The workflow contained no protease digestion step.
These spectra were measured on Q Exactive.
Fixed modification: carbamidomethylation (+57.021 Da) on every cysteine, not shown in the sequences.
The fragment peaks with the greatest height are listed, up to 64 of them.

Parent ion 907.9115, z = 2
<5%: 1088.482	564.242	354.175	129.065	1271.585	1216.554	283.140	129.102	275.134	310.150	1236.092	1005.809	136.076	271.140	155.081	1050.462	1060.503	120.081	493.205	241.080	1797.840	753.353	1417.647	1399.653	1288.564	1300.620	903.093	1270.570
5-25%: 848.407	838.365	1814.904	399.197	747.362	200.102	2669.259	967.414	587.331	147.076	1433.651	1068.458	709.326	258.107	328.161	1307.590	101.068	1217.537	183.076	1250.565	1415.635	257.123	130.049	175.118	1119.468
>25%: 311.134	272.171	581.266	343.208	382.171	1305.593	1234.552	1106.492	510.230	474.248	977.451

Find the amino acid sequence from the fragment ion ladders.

Precursor record: m/z 907.9115 | charge 2+ | neutral mass 1813.808 Da.

Take water plus a proton (19.018) as the start and read the y series from the C-terminus:
y1 175.118: +156.100 = R
y2 272.171: +97.053 = P
y3 343.208: +71.037 = A
y4 474.248: +131.040 = M
y5 587.331: +113.083 = L/I
y6 747.362: +160.031 = C(+57.02)
y7 848.407: +101.045 = T
y8 977.451: +129.044 = E
y9 1106.492: +129.041 = E
y10 1234.552: +128.060 = Q
y11 1305.593: +71.041 = A
y12 1433.651: +128.058 = Q
Gap from the last y ion to MH+: 381.16 = residues not identified by this step

Here is the b series, read from the N-terminus and starting from a proton (1.007):
b 183.076: +182.069 = residues not identified by this step
b 311.134: +128.058 = Q
b 382.171: +71.037 = A
b 510.230: +128.059 = Q
b 581.266: +71.036 = A
b 709.326: +128.060 = Q
b 838.365: +129.039 = E
b 967.414: +129.049 = E
b 1068.458: +101.044 = T

Sequence with mass gaps: <gap 182.069>QAQAQEETCLMAPR. Leu and Ile weigh the same, so both are written L.

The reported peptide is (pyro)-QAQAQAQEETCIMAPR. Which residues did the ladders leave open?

182.069 Da is (pyro)-QA, whose residues add up to 182.069.
Peptide mass: 1813.809 Da (calculated).

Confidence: high
Assignments: 311.134 b3+; 272.171 y2+; 581.266 b6+; 343.208 y3+; 382.171 b4+; 1305.593 y11+; 1234.552 y10+; 1106.492 y9+; 510.230 b5+; 474.248 y4+; 977.451 y8+; 848.407 y7+; 838.365 b8+; 399.197 int(AQAQ); 747.362 y6+; 200.102 int(AQ); 967.414 b9+; 587.331 y5+; 1433.651 y12+; 1068.458 b10+; 709.326 b7+; 258.107 int(QE); 328.161 int(QAQ); 1217.537 y10-NH3+; 183.076 b2+; 1415.635 y12-H2O+; 175.118 y1+; 1088.482 y9-H2O+; 564.242 b6-NH3+; 354.175 a4+; 283.140 a3+; 271.140 int(AQA); 155.081 a2+; 493.205 b5-NH3+; 1288.564 y11-NH3+